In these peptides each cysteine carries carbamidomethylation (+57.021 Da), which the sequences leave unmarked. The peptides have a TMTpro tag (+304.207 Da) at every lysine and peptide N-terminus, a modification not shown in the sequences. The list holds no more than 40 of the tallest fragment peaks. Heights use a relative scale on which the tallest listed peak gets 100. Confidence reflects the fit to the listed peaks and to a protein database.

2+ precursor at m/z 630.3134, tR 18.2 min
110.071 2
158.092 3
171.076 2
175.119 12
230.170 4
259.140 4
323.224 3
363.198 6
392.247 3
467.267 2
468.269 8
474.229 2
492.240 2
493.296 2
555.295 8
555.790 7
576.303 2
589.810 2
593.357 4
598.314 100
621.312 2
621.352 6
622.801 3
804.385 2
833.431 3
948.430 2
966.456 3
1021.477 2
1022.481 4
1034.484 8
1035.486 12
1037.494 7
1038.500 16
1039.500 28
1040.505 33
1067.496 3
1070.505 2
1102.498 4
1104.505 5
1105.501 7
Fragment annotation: 175.119 y1 +R; 363.198 y3 +ST; 492.240 y4 +E; 392.247 b1 +S; 493.296 b2 +T; 621.352 b3 +Q; 158.092 y1-NH3; 259.140 y2-NH3; 474.229 y4-H2O; 804.385 y7-CH4SO; 833.431 b5-CH4SO; 966.456 b6-H2O; 1067.496 b7-H2O; 593.357 a3; 598.314 precursor-CH4SO^2; 621.312 precursor-H2O^2
Assignment: STQM[Oxidation]ESTR - 0.99
PTMs: oxidation on M4
Elemental formula: C43[13C]7H87N13[15N]2O20S
Theoretical neutral mass: 1258.6148 Da
Mass error: -2.0 ppm
Share of listed intensity explained: 48%
Bond coverage: 6 of 7
Protein: LIM domain only protein 7 (LMO7, Q8WWI1)
Residues: 884-891
Order not shown by the fragments: S6-T7

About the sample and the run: Taxonomy: Homo sapiens. The proteins underwent trypsin digestion. MS/MS on Orbitrap Exploris 480, fragmentation by HCD.